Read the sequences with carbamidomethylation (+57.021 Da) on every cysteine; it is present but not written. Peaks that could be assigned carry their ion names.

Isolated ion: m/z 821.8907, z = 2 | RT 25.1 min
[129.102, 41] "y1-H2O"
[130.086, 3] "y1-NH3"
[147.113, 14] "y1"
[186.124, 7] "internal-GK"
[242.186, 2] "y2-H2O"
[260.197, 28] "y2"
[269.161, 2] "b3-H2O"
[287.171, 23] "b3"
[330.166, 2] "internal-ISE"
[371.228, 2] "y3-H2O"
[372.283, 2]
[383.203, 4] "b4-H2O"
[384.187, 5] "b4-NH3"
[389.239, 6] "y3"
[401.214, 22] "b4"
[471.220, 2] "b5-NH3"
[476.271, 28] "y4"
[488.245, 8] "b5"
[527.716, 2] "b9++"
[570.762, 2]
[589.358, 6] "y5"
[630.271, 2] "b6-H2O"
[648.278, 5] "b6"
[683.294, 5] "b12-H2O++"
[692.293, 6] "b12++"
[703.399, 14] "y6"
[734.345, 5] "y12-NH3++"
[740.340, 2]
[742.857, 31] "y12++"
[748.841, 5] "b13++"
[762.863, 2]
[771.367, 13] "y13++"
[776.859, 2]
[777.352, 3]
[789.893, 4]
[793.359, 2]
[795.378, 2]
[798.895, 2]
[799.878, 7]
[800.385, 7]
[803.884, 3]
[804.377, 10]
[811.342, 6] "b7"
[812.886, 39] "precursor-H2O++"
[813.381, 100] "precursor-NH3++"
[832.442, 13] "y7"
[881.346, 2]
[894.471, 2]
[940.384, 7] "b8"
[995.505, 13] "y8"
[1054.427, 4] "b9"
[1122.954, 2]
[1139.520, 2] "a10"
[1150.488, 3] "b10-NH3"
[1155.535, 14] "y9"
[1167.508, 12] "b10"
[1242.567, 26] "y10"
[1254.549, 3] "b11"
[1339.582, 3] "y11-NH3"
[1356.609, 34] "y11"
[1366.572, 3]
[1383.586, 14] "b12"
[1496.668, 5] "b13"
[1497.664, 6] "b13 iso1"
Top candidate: TGKNSCYENISELK (prob. 0.99)
Mods: only the fixed ones
Error: +0.0 ppm
Intensity explained: 92%
Neutral mass: 1641.767 Da

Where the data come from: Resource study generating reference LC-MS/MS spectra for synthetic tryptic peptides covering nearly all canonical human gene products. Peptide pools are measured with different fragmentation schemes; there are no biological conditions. Spectra were acquired by HCD fragmentation. Source: synthetic peptides.